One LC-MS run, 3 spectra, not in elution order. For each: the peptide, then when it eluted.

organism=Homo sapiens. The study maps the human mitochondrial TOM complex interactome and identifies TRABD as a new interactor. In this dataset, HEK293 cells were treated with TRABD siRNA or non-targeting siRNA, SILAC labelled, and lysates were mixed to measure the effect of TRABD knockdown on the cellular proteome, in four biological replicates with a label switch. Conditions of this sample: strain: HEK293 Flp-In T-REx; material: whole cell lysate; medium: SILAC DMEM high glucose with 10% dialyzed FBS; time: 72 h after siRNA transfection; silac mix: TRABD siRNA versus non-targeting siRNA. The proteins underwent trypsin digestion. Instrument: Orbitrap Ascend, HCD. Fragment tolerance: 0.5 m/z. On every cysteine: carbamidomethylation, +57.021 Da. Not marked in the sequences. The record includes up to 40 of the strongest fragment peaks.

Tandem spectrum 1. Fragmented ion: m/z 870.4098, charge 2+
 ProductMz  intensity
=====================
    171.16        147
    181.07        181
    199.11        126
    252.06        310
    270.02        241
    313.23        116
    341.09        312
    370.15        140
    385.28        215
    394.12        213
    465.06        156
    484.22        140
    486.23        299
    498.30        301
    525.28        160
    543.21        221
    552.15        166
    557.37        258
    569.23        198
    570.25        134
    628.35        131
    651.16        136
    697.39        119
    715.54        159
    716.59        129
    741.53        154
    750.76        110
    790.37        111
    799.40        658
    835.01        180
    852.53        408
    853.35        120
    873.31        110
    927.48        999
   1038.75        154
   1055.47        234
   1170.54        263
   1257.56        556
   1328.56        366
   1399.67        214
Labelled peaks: 385.28 is y3; 486.23 is y4; 557.37 is y5; 628.35 is y6; 715.54 is y7; 927.48 is y9; 1055.47 is y10; 1170.54 is y11; 1257.56 is y12; 1328.56 is y13; 1399.67 is y14; 750.76 is y15++; 799.40 is y16++; 835.01 is y17++; 341.09 is b4; 570.25 is b7; 697.39 is y7-H2O; 790.37 is y16-H2O++; 394.12 is b5-H2O; 552.15 is b7-H2O; 313.23 is a4
Plausible peptides:
  AAPTAASDQPDSAATTEK[Label:13C(6)15N(2)] (confident, 99%)
tR = 21.0 min

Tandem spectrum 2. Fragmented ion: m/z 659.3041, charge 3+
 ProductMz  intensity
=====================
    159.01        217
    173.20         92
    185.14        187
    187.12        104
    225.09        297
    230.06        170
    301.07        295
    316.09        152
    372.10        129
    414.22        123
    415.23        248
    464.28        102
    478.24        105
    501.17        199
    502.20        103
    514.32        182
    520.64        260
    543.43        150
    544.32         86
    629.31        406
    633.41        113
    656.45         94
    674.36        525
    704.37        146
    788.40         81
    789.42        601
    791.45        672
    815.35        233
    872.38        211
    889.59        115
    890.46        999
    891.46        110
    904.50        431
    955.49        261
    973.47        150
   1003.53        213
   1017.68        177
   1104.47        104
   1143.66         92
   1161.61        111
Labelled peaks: 185.14 is y1; 316.09 is y2; 415.23 is y3; 514.32 is y4; 674.36 is y5; 789.42 is y6; 890.46 is y7; 1003.53 is y8; 1104.47 is y9; 1161.61 is y10; 225.09 is b2; 372.10 is b3; 501.17 is b4; 629.31 is b5; 815.35 is b6; 872.38 is b7; 973.47 is b8; 478.24 is b8-H2O++; 159.01 is imm(W); 891.46 is y7 isotope
Plausible peptides:
  SHFEQWGTLTDCVVMR[Label:13C(6)15N(4)] (confident, 99%)
tR = 59.8 min

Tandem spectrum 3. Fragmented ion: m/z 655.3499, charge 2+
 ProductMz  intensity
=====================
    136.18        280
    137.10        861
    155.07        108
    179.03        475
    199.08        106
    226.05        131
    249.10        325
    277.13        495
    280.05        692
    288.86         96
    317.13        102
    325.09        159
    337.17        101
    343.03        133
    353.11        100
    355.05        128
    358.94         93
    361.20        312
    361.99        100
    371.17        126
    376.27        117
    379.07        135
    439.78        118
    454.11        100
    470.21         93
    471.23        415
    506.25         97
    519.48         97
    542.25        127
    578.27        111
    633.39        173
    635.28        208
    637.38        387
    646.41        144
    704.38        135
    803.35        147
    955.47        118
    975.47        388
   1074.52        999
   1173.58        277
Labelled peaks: 155.07 is y1; 226.05 is y2; 470.21 is y4; 633.39 is y5; 704.38 is y6; 803.35 is y7; 975.47 is y9; 1074.52 is y10; 1173.58 is y11; 955.47 is b9; 137.10 is y1-H2O; 337.17 is y3-H2O; 578.27 is b11++ or y11-H2O++; 646.41 is prec-H2O++; 136.18 is imm(Y)
Plausible peptides:
  K[Label:13C(6)15N(2)]VVGDVAYDEAK[Label:13C(6)15N(2)] (confident, 99%)
tR = 24.8 min